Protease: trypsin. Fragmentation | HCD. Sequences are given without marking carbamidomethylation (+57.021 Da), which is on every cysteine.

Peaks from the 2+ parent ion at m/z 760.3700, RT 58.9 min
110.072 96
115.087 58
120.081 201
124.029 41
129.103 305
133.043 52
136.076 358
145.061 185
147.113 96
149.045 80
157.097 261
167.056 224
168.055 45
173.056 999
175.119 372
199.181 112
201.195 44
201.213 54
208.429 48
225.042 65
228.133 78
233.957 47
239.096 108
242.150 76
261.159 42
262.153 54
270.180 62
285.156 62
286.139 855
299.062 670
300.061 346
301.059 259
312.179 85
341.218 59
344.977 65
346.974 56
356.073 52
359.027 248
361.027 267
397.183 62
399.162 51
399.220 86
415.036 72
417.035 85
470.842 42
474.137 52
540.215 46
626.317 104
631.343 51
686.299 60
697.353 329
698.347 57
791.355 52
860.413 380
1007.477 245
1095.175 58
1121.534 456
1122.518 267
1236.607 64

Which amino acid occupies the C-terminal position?
That is arginine (R).

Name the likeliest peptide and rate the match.
(+43.01)-ELLNFYAWQHR
Confidence: good, 90%
Close rivals: none

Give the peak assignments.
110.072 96 H immonium
115.087 58 none
120.081 201 F immonium
124.029 41 none
129.103 305 none
133.043 52 none
136.076 358 Y immonium
145.061 185 a1+
147.113 96 none
149.045 80 none
157.097 261 none
167.056 224 none
168.055 45 none
173.056 999 b1+
175.119 372 y1+
199.181 112 none
201.195 44 none
201.213 54 none
208.429 48 none
225.042 65 none
228.133 78 LN internal
233.957 47 none
239.096 108 none
242.150 76 none
261.159 42 none
262.153 54 none
270.180 62 none
285.156 62 none
286.139 855 b2+
299.062 670 none
300.061 346 none
301.059 259 none
312.179 85 y2+
341.218 59 LLN internal
344.977 65 none
346.974 56 none
356.073 52 none
359.027 248 none
361.027 267 none
397.183 62 none
399.162 51 none
399.220 86 b3+
415.036 72 none
417.035 85 none
470.842 42 none
474.137 52 none
540.215 46 none
626.317 104 y4+
631.343 51 none
686.299 60 none
697.353 329 y5+
698.347 57 none
791.355 52 none
860.413 380 y6+
1007.477 245 y7+
1095.175 58 none
1121.534 456 y8+
1122.518 267 none
1236.607 64 none

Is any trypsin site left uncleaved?
It has none.

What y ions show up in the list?
y1, y2, y4, y5, y6, y7 and y8.

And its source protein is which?
Ribosomal RNA-processing protein 7 homolog A (RRP7A, Q9Y3A4), residues 237 to 247.